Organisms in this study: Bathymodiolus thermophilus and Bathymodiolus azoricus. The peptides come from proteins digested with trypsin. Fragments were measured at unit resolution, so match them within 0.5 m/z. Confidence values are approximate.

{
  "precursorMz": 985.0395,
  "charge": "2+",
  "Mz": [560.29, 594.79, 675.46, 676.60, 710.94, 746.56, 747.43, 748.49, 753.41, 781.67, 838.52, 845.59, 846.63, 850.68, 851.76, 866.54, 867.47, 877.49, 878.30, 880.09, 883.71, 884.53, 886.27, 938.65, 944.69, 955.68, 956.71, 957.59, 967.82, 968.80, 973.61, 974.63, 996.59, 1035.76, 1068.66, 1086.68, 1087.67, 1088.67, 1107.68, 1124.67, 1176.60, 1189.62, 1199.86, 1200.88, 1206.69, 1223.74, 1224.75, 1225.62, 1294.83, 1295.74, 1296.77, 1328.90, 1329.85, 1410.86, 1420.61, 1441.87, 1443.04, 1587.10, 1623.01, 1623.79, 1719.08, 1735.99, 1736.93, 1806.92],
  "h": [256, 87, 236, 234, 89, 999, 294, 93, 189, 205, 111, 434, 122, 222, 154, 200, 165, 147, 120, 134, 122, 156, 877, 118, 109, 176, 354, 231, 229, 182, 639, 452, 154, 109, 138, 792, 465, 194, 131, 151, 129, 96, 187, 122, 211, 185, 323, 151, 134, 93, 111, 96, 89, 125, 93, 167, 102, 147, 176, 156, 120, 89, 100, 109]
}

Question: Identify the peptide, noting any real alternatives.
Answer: VVANGSNQIIQVADGGVLSK
Assignment confidence: 99%

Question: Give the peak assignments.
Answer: 560.29 is y6 | 675.46 is y7 | 746.56 is y8 | 845.59 is y9 | 973.61 is y10 | 1086.68 is y11 | 1199.86 is y12 | 1441.87 is y14 | 850.68 is y17++ | 886.27 is y18++ | 996.59 is b10 | 1124.67 is b11 | 1223.74 is b12 | 1294.83 is b13 | 1623.01 is b17 | 1735.99 is b18 | 1068.66 is y11-H2O | 753.41 is b8-NH3 | 866.54 is b9-NH3 | 1107.68 is b11-NH3 | 1206.69 is b12-NH3 | 1719.08 is b18-NH3 | 747.43 is y8 isotope | 846.63 is y9 isotope | 974.63 is y10 isotope | 1087.67 is y11 isotope | 1200.88 is y12 isotope | 1295.74 is b13 isotope | 1443.04 is y14 isotope | 1736.93 is b18 isotope

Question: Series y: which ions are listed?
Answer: y6, y7, y8, y9, y10, y11, y12, y14, y17 and y18.

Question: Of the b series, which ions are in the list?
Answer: b10, b11, b12, b13, b17 and b18.